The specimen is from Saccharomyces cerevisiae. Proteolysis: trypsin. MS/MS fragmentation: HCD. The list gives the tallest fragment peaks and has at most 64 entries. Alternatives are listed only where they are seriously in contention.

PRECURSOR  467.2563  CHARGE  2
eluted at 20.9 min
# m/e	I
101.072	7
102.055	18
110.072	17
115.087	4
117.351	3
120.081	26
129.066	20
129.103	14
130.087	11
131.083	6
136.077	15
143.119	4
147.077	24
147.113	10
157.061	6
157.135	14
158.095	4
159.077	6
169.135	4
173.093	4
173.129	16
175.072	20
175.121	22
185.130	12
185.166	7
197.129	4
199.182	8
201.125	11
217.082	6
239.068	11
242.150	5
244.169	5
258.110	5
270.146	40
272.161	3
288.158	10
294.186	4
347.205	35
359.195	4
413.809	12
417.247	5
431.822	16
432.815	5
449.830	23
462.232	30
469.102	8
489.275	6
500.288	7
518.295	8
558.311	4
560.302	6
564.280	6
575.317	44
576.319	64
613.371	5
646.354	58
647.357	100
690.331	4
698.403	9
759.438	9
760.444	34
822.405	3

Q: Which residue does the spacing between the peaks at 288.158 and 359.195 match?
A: The difference is 71.037, which corresponds to alanine (A), residue mass 71.037.

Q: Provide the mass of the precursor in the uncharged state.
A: Evaluating 2 × (m/z − 1.00728) gives 932.498 Da.

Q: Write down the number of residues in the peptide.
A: Its length is 9 residues.

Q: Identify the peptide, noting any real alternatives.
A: {"SSLALDTAR": 0.99}

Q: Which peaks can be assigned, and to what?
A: 175.121 (y1) | 347.205 (y3) | 462.232 (y4) | 575.317 (y5) | 646.354 (y6) | 759.438 (y7) | 175.072 (b2) | 288.158 (b3) | 359.195 (b4) | 158.095 (y1-NH3) | 157.061 (b2-H2O) | 270.146 (b3-H2O) | 147.077 (a2) | 272.161 (int. SLA)

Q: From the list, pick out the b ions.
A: b2, b3 and b4.

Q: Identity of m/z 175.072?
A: The annotation at m/z 175.072 is b2, which stands for the first 2 residues (SS), charge 1+.

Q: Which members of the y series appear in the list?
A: y1, y3, y4, y5, y6 and y7.

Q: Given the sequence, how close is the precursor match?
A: The calculated m/z is 467.2536, so the error is +5.7 ppm.